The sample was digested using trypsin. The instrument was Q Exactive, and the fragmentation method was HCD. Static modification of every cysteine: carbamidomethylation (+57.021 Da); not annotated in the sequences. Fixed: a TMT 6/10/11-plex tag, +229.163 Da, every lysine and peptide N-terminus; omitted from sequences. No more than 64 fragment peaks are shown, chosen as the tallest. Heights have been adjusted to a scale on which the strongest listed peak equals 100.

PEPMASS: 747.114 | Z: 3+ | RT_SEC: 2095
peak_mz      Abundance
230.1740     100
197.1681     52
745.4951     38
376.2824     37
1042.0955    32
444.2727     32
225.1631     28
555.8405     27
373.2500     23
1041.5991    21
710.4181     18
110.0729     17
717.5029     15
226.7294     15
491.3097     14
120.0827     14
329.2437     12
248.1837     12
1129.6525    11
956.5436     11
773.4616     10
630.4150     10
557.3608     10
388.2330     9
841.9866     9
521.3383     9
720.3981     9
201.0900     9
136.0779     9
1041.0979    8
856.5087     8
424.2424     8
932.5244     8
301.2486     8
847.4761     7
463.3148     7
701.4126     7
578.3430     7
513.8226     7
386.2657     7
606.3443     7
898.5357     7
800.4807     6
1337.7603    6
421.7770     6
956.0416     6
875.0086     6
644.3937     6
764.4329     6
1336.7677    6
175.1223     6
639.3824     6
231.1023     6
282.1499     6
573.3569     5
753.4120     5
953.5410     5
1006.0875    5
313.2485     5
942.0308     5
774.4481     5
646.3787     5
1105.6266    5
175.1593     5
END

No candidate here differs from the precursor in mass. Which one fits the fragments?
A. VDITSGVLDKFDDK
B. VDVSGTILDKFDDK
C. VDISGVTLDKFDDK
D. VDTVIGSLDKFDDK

The answer is C. In terms of matched b and y ions, the counts are 14 for A, 12 for B, 17 for C and 13 for D.

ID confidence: high, 99%
Identified fragments:
120.0827	F immonium
230.1740	intact tag
301.2486	a1
329.2437	b1
376.2824	y1
444.2727	b2
491.3097	y2
555.8405	y5++
557.3608	b3
606.3443	y3
644.3937	b4
701.4126	b5
753.4120	y4
800.4807	b6
841.9866	y11++
875.0086	b12++
898.5357	y12++
932.5244	b13++
956.0416	y13++
956.5436	y13++ isotope
1129.6525	b9